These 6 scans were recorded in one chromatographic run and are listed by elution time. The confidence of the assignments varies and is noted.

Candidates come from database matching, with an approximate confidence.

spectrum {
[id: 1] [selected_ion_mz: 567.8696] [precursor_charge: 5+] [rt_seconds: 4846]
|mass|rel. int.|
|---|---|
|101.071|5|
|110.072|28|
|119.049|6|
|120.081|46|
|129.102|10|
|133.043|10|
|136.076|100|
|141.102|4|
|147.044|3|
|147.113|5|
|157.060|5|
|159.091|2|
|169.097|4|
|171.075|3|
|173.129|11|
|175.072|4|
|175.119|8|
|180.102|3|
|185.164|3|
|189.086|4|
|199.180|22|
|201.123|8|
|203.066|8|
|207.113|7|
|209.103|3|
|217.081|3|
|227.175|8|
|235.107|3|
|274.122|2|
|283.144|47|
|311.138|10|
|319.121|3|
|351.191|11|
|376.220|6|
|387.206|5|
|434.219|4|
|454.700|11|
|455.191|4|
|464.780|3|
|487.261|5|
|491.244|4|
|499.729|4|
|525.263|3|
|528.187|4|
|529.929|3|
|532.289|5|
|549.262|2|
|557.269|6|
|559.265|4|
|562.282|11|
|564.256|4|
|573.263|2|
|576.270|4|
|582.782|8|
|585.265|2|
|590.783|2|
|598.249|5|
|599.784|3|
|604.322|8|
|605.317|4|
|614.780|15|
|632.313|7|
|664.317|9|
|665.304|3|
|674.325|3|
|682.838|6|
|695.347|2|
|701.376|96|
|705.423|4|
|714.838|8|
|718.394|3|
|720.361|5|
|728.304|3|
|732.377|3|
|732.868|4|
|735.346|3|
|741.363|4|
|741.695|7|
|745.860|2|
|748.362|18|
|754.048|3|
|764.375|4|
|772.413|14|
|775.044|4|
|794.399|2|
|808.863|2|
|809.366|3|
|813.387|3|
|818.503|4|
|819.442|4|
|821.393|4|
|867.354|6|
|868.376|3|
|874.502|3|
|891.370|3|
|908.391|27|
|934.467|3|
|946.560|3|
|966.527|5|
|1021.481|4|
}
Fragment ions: 175.119 [y1 +R]; 434.219 [y3 +C[Carbamidomethyl]V]; 604.322 [y5 +GL]; 701.376 [y6 +P]; 351.191 [y6^2+]; 772.413 [y7 +A]; 557.269 [y10^2+ +GM[Oxidation]H]; 614.780 [y11^2+ +N[Deamidated]]; 664.317 [y12^2+ +V]; 714.838 [y13^2+ +T]; 764.375 [y14^2+ +V]; 741.363 [y21^3+]; 775.044 [y22^3+ +T]; 813.387 [y23^3+ +D]; 311.138 [b2 +YF]; 598.249 [b11^2+]; 582.782 [y11-64^2+]; 632.313 [y12-64^2+]; 682.838 [y13-64^2+]; 732.377 [y14-64^2+]; 283.144 [a2]; 141.102 [int(AP-28)]; 169.097 [int(AP)]; 173.129 [int(VT-28)]; 175.072 [int(SD-28)]; 189.086 [int(DT-28)]; 201.123 [int(VT)]; 203.066 [int(SD)]; 207.113 [int(FS-28)]; 209.103 [int(HA)]; 217.081 [int(DT)]; 235.107 [int(FS)]; 274.122 [int(LC[Carbamidomethyl])]; 110.072 [imm. H]; 120.081 [imm. F]; 133.043 [imm. C(cam)]; 136.076 [imm. Y]; 741.695 [y21^3+ 13C]
Proposed sequence: YFSDTGGSDKHLVTVN[Deamidated]GM[Oxidation]HAPGLC[Carbamidomethyl]VR (95%) / YFSDTGGSDKHLVTVN[Deamidated]GMH[Oxidation]APGLC[Carbamidomethyl]VR (5%)
The site of the modification is ambiguous.
Error: +0.0 ppm | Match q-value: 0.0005

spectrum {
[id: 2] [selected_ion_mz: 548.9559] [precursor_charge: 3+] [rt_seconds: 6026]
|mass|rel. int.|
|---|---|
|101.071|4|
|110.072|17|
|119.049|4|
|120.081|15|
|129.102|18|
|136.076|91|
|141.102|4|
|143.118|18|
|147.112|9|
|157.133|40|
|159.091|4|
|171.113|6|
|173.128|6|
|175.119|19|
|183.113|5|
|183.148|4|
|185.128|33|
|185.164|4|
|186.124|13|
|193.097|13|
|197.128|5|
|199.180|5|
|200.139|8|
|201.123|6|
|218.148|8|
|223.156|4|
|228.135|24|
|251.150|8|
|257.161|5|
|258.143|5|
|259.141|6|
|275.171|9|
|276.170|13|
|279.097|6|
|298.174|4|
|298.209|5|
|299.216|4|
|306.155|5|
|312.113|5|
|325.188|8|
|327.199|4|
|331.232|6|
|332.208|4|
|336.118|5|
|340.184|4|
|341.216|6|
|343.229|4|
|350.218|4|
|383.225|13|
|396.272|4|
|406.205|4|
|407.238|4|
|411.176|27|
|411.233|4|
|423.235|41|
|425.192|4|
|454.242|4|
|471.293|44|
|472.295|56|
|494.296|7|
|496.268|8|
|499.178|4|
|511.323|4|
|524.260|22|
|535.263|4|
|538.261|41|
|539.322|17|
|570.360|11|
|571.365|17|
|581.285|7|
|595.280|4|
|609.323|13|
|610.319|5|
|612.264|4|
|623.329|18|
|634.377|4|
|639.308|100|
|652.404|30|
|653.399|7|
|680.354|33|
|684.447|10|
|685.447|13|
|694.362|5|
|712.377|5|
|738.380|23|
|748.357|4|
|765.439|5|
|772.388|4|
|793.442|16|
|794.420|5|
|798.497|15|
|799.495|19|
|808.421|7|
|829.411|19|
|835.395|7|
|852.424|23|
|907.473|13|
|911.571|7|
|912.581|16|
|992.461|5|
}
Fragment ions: 175.119 [y1 +R]; 276.170 [y2 +T]; 423.235 [y3 +F]; 538.261 [y4 +D]; 639.308 [y5 +T]; 738.380 [y6 +V]; 852.424 [y7 +N]; 411.176 [b3 +VC[Propionamide]H]; 524.260 [b4 +L]; 623.329 [b5 +V]; 680.354 [b6 +G]; 793.442 [b7 +I]; 907.473 [b8 +N]; 454.242 [b8^2+]; 259.141 [y2-17]; 406.205 [y3-17]; 835.395 [y7-17]; 609.323 [y11-17^2+]; 496.268 [a4]; 765.439 [a7]; 327.199 [int(INV)]; 350.218 [int(HLV)]; 407.238 [int(HLVG)]; 425.192 [int(C[Propionamide]HL)]; 110.072 [imm. H]; 120.081 [imm. F]
Proposed sequence: VC[Propionamide]HLVGINVTDFTR (70%)

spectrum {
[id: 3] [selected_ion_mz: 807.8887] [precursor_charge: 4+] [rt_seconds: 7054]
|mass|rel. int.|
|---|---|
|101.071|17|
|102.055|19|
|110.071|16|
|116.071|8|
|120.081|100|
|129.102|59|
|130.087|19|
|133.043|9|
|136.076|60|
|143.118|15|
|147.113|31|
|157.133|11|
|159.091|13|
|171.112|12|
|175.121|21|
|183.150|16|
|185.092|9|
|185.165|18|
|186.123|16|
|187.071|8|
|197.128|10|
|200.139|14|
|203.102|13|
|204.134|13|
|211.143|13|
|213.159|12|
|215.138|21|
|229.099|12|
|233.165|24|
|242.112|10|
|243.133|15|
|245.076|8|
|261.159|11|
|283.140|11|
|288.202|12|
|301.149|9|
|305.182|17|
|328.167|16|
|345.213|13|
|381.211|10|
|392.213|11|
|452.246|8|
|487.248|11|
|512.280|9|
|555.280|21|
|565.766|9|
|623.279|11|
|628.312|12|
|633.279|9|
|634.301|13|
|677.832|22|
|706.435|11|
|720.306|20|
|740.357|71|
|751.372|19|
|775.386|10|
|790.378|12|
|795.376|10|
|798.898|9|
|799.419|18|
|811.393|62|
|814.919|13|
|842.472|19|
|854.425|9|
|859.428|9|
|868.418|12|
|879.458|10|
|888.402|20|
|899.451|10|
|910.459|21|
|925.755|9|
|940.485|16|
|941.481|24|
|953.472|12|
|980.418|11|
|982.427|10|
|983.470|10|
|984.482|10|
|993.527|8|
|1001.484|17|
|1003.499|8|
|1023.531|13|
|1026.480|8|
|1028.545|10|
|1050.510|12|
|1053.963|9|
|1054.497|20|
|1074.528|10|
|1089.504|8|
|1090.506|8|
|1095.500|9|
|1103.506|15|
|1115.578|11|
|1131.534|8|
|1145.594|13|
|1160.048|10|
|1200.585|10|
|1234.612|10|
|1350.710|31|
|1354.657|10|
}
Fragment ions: 147.113 [y1 +K]; 204.134 [y2 +G]; 305.182 [y3 +T]; 392.213 [y4 +S]; 555.280 [y5 +Y]; 740.357 [y7 +GQ]; 811.393 [y8 +A]; 910.459 [y9 +V]; 512.280 [y10^2+ +L]; 1350.710 [y13 +PMV]; 899.451 [y17^2+]; 633.279 [b5]; 720.306 [b6 +S]; 888.402 [b8 +PA]; 1001.484 [b9 +L]; 565.766 [b10^2+ +E]; 623.279 [b11^2+ +D]; 1053.963 [b19^2+]; 1103.506 [b20^2+ +V]; 1160.048 [b21^2+ +L]; 129.102 [y1-18]; 130.087 [y1-17]; 186.123 [y2-18]; 983.470 [b9-18]; 1200.585 [b22-18^2+]; 143.118 [int(VA-28)]; 171.112 [int(VA)]; 185.092 [int(SP)]; 185.165 [int(VL-28)]; 187.071 [int(DA)]; 213.159 [int(VL)]; 215.138 [int(LE-28)]; 229.099 [int(PM)]; 243.133 [int(LE)]; 245.076 [int(ED)]; 301.149 [int(DGK)]; 328.167 [int(PMV)]; 101.071 [imm. Q]; 102.055 [imm. E]; 110.071 [imm. H]; 120.081 [imm. F]; 136.076 [imm. Y]
Proposed sequence: FGSFH[Carbamidomethyl]SPALEDADFDGKPMVLVAGQYSTGK (50%) / [Carbamidomethyl]-FGSFHSPALEDADFDGKPMVLVAGQYSTGK (20%)
The site of the modification is ambiguous.

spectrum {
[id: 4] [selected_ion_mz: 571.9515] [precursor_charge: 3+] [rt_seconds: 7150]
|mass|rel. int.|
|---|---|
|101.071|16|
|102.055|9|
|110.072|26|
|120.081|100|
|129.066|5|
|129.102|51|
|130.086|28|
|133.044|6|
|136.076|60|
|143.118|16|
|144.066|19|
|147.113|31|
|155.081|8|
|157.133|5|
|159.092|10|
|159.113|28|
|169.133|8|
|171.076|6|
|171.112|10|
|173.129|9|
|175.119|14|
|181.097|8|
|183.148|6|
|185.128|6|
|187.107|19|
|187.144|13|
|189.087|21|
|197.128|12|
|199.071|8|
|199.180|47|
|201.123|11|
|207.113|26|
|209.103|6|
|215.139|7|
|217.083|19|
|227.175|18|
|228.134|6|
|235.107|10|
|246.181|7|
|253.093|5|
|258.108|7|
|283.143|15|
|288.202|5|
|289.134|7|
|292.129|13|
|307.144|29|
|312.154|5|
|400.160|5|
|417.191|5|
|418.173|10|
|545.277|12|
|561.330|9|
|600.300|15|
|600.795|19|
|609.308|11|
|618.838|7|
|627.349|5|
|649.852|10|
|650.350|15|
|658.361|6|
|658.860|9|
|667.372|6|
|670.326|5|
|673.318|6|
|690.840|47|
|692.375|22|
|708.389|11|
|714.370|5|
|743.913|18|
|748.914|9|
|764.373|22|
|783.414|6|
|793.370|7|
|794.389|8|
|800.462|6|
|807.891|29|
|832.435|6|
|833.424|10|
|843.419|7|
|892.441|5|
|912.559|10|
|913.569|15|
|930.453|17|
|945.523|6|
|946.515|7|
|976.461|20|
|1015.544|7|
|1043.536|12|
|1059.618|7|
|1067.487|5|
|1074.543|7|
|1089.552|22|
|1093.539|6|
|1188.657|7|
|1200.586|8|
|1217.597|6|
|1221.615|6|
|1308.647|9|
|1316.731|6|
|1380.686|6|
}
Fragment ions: 147.113 [y1 +K]; 307.144 [y2 +C[Carbamidomethyl]]; 976.461 [y7]; 1089.552 [y8 +L]; 545.277 [y8^2+]; 609.308 [y9^2+ +Q]; 690.840 [y10^2+ +Y]; 764.373 [y11^2+ +F]; 807.891 [y12^2+ +S]; 187.107 [b2 +VS]; 129.102 [y1-18]; 130.086 [y1-17]; 289.134 [y2-18]; 417.191 [y3-18]; 418.173 [y3-17]; 1200.586 [y9-17]; 600.300 [y9-18^2+]; 600.795 [y9-17^2+]; 159.113 [a2]; 173.129 [int(LS-28)]; 201.123 [int(LS)]; 207.113 [int(SF-28)]; 235.107 [int(SF)]; 292.129 [int(YQ)]; 101.071 [imm. Q]; 110.072 [imm. H]; 120.081 [imm. F]; 133.044 [imm. C(cam)]; 136.076 [imm. Y]
Proposed sequence: VSFYQLSH[Carbamidomethyl]FLQC[Carbamidomethyl]K (70%)

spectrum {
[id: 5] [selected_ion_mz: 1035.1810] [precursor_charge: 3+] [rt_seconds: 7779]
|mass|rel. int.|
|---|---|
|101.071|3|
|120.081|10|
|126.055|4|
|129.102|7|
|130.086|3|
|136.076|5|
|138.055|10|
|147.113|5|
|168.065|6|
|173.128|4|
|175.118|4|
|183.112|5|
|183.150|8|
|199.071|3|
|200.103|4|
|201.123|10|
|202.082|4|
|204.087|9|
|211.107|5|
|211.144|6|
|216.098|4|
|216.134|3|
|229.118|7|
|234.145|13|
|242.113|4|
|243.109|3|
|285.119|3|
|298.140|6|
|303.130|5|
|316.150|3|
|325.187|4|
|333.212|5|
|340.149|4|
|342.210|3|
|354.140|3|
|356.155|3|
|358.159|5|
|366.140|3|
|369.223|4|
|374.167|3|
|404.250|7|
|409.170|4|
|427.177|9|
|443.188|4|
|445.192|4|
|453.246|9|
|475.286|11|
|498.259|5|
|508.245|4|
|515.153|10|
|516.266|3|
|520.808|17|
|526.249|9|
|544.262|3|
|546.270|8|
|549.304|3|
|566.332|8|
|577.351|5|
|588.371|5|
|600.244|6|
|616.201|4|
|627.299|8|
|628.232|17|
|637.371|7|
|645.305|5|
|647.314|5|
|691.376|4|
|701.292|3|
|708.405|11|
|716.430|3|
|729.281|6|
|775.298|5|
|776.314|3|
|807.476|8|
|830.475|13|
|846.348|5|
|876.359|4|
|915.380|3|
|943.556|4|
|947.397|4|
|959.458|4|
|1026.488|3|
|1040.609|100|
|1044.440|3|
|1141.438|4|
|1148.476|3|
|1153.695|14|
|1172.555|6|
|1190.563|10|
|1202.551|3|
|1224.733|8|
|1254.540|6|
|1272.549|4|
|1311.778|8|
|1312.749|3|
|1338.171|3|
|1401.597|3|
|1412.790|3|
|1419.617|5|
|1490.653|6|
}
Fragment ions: 147.113 [y1 +K]; 234.145 [y2 +S]; 333.212 [y3 +V]; 404.250 [y4 +A]; 475.286 [y5 +A]; 588.371 [y6 +I]; 716.430 [y7 +Q]; 830.475 [y8 +N]; 943.556 [y9 +I]; 1040.609 [y10 +P]; 520.808 [y10^2+]; 1153.695 [y11 +L]; 577.351 [y11^2+]; 1224.733 [y12 +A]; 229.118 [b2 +EV]; 358.159 [b3 +E]; 445.192 [b4 +S]; 544.262 [b5 +V]; 645.305 [b6 +T]; 1272.549 [b11]; 1419.617 [b12 +F]; 1490.653 [b13 +A]; 129.102 [y1-18]; 130.086 [y1-17]; 216.134 [y2-18]; 211.107 [b2-18]; 340.149 [b3-18]; 427.177 [b4-18]; 526.249 [b5-18]; 627.299 [b6-18]; 1141.438 [b10-18]; 1254.540 [b11-18]; 1401.597 [b12-18]; 201.123 [a2]; 516.266 [a5]; 183.150 [int(LP-28)]; 202.082 [int(SN)]; 211.144 [int(LP)]; 216.098 [int(NT)]; 243.109 [int(NQ)]; 285.119 [int(SNT-18)]; 298.140 [int(VES-18)]; 303.130 [int(SNT)]; 316.150 [int(VES)]; 325.187 [int(PIN)]; 374.167 [int(ASNT)]; 453.246 [int(PINQ)]; 515.153 [int(PEHC[Trioxidation])]; 566.332 [int(PINQI)]; 637.371 [int(PINQIA)]; 101.071 [imm. Q]; 120.081 [imm. F]
Proposed sequence: EVESVTPEHC[Trioxidation]IFASNTSALPINQIAAVSK (85%)
Error: +1.0 ppm | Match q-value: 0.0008

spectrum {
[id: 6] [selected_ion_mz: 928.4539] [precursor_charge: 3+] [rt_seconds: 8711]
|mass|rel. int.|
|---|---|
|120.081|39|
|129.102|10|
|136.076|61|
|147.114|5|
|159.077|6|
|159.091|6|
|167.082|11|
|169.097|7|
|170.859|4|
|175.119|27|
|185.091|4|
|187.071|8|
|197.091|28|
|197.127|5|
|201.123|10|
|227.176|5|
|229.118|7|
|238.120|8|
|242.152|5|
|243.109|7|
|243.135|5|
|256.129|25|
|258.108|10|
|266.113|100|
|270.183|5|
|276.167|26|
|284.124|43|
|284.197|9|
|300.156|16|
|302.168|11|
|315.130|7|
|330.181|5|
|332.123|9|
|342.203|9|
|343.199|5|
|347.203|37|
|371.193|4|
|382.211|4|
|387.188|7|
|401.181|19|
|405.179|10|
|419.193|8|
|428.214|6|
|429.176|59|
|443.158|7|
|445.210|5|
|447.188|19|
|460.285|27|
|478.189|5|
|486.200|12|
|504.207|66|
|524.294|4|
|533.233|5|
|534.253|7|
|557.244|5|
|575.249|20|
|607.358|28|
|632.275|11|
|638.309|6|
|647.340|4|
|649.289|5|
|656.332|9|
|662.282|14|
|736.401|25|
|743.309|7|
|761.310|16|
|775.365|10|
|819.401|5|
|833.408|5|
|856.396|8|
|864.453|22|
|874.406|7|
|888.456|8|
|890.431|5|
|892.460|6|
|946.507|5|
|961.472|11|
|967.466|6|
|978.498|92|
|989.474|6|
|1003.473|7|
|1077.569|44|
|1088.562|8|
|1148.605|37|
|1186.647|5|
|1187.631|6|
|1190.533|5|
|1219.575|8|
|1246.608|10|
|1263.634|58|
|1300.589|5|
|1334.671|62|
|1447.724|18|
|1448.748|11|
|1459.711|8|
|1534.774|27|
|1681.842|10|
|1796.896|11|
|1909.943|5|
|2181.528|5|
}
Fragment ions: 175.119 [y1 +R]; 276.167 [y2 +T]; 347.203 [y3 +A]; 460.285 [y4 +L]; 607.358 [y5 +F]; 736.401 [y6 +E]; 864.453 [y7 +Q]; 978.498 [y8 +N]; 1077.569 [y9 +V]; 1148.605 [y10 +A]; 1263.634 [y11 +D]; 1334.671 [y12 +A]; 1534.774 [y14 +SL]; 1681.842 [y15 +F]; 1796.896 [y16 +D]; 1909.943 [y17 +L]; 197.091 [b2 +[Formyl]-AP]; 284.124 [b3 +S]; 447.188 [b4 +Y]; 504.207 [b5 +G]; 575.249 [b6 +A]; 632.275 [b7 +G]; 761.310 [b8 +E]; 874.406 [b9 +L]; 330.181 [y3-17]; 961.472 [y8-17]; 1246.608 [y11-17]; 890.431 [y16-17^2+]; 266.113 [b3-18]; 429.176 [b4-18]; 486.200 [b5-18]; 557.244 [b6-18]; 743.309 [b8-18]; 856.396 [b9-18]; 169.097 [a2]; 256.129 [a3]; 419.193 [a4]; 159.077 [int(GE-28)]; 167.082 [int(PS-18)]; 185.091 [int(PS)]; 187.071 [int(GE)]; 201.123 [int(SL)]; 227.176 [int(LL)]; 229.118 [int(LD)]; 243.109 [int(NQ)]; 243.135 [int(EL)]; 258.108 [int(QE)]; 300.156 [int(GEL)]; 315.130 [int(GAGE)]; 342.203 [int(LLD)]; 371.193 [int(AGEL)]; 387.188 [int(SLAD)]; 405.179 [int(QEF)]; 533.233 [int(PSYGAG)]; 120.081 [imm. F]; 136.076 [imm. Y]
Proposed sequence: [Formyl]-APSYGAGELLDFSLADAVNQEFLATR (90%)
Error: -1.8 ppm | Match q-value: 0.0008

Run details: Source organism: Mus musculus. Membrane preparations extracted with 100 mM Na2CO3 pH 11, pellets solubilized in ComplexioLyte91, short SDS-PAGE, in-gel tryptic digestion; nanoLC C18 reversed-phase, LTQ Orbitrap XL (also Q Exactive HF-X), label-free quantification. Recorded for this sample: genotype: wild type; material: bladder; extract: integral membrane fraction (carbonate-extracted); time: adult. Proteolysis: trypsin.